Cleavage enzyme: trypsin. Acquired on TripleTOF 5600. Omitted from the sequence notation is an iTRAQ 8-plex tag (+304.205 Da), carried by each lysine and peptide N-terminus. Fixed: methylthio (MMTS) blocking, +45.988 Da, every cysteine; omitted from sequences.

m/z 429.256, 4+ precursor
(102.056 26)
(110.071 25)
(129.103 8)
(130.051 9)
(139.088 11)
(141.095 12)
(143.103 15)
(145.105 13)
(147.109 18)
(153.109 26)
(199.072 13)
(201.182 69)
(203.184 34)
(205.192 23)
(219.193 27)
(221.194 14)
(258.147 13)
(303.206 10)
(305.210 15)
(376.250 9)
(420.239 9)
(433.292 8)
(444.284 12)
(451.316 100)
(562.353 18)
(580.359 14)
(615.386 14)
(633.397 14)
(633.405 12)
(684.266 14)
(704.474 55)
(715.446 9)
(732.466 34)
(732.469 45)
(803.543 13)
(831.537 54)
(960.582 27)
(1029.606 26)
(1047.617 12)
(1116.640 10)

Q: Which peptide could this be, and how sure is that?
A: RATVVESSEK
Reliability: 0.99

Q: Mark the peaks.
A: 102.056 (imm E); 305.210 (intact tag); 451.316 (y1+); 562.353 (y2-H2O+); 580.359 (y2+); 615.386 (b3-H2O+); 633.397 (b3+); 704.474 (a4+); 715.446 (b4-NH3+); 732.466 (b4+); 803.543 (a5+); 831.537 (b5+); 960.582 (b6+); 1029.606 (b7-H2O+); 1047.617 (b7+); 1116.640 (b8-H2O+)

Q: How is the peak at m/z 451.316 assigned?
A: m/z 451.316 is identified as y1+, representing the last residue (K), charge 1+.